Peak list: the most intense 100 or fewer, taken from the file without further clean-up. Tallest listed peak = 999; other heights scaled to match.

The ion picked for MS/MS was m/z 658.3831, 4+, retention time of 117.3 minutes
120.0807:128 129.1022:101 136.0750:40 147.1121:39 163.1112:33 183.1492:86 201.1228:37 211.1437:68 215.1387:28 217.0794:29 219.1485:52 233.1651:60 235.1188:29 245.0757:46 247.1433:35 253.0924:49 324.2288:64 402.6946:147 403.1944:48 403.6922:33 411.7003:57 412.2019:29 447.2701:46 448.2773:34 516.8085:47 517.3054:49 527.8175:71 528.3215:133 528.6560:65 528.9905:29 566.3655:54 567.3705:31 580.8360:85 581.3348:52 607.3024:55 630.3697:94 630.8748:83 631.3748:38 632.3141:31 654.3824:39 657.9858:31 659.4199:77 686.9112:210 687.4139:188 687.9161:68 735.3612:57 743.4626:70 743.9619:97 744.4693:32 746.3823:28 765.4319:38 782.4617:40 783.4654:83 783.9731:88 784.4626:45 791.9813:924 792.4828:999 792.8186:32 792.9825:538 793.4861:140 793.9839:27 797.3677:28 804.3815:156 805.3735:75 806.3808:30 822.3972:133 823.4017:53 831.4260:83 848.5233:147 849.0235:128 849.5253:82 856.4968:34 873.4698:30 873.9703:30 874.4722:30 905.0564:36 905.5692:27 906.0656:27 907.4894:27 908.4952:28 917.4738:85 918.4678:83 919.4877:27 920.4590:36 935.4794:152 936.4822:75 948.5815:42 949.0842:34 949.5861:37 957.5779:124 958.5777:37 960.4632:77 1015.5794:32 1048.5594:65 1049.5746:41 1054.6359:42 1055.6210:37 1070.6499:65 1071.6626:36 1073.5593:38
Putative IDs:
1) HPVLC(+57.02)QSLLPILVQHITGPVRPR (firm)
Monoisotopic mass: 2629.5003 Da
Precursor mass error: +1.1 ppm
Share of listed intensity explained: 75%
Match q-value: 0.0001
Precursor neutral mass: 2629.503 Da
Peak identities: y14++ isotope = 792.4828 | y14++ = 791.9813 | y14++ 2nd isotope = 792.9825 | y12++ = 686.9112 | y12++ isotope = 687.4139 | b7-H2O = 804.3815 | b8 = 935.4794 | y15++ = 848.5233 | b7-H2O++ = 402.6946 | y14++ 3rd isotope = 793.4861 | b7 = 822.3972 | y14+++ = 528.3215 | y15++ isotope = 849.0235 | y13++ isotope = 743.9619 | y11++ = 630.3697 | y14-NH3++ isotope = 783.9731 | internal-LP-CO = 183.1492 | b8-H2O = 917.4738 | y10++ = 580.8360 | y14-NH3++ = 783.4654 | y11++ isotope = 630.8748 | y15++ 2nd isotope = 849.5253 | b8 isotope = 936.4822 | b7-NH3 = 805.3735 | y13++ = 743.4626 | internal-LP = 211.1437 | y12++ 2nd isotope = 687.9161 | y14+++ isotope = 528.6560 | b9 = 1048.5594 | internal-LLP = 324.2288 | b7++ = 411.7003 | b6 = 735.3612 | b5 = 607.3024 | b7 isotope = 823.4017 | y10++ isotope = 581.3348 | y9++ isotope = 517.3054 | b7-H2O++ isotope = 403.1944 | y9++ = 516.8085 | b4 = 447.2701 | y17++ = 948.5815 | y7 = 782.4617 | y7-NH3 = 765.4319 | y11++ 2nd isotope = 631.3748 | y17++ 2nd isotope = 949.5861 | internal-SL = 201.1228 | y16++ = 905.0564 | y17++ isotope = 949.0842 | b7-H2O++ 2nd isotope = 403.6922 | y9-NH3 = 1015.5794 | y13++ 2nd isotope = 744.4693 | b7-NH3 isotope = 806.3808 | b2 = 235.1188 | y14+++ 2nd isotope = 528.9905 | b7++ isotope = 412.2019 | internal-IT = 215.1387

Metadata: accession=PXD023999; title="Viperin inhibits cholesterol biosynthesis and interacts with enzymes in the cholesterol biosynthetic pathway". Species of origin: Homo sapiens. The study asks how the antiviral protein viperin affects cholesterol biosynthesis and which proteins it binds. FLAG-tagged viperin or empty vector was expressed in HEK293T cells, and anti-FLAG immunoprecipitates were analysed by label-free proteomics in triplicate to define the viperin interactome. Recorded for this sample: strain: HEK293T; material: cells; genotype: 3x-FLAG empty vector; treatment: anti-FLAG pull-down; extract: anti-FLAG immunoprecipitation. Digested with trypsin. Fragmentation by HCD; spectra measured on Orbitrap Fusion.